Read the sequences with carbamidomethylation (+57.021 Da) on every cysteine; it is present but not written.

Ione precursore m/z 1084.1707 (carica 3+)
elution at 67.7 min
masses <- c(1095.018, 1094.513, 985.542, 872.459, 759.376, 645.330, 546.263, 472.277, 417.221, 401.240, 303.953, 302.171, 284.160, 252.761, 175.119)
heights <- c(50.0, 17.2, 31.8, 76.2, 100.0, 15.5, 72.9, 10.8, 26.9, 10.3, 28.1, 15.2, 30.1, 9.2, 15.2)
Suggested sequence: TSLVASQDCTPLGSNM(ox)SDQEQLLNVENQR [90%]
PTMs: oxidation on M16 | Monoisotopic mass: 3249.4878 Da | Precursor error: +0.8 ppm | Share of listed intensity explained: 83% | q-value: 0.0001 | Neutral mass: 3249.490 Da
Assigned peaks:
* 175.12 = y1
* 284.16 = b3-H2O
* 302.17 = b3
* 401.24 = b4
* 417.22 = y3
* 472.28 = b5
* 546.26 = y4
* 645.33 = y5
* 759.38 = y6
* 872.46 = y7
* 985.54 = y8
* 1094.51 = y19^2

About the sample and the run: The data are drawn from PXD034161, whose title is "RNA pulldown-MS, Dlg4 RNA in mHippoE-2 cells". The origin of the sample is Mus musculus. The study seeks RNA-binding proteins that prefer m6A-modified RNA, using a biotinylated RNA bait from a known m6A site in the Dlg4 (PSD-95) mRNA 3'-UTR. Lysates of a mouse hippocampal cell line were pulled down with m6A-RNA, unmodified A-RNA or no RNA, and the eluates were compared by proteomics. Conditions of this sample: strain: mHippoE-2; material: hippocampal cell line lysate; extract: RNA pulldown, streptavidin-agarose, biotin elution. Enzyme used for proteolysis: trypsin. Spectra were acquired on Q Exactive HF.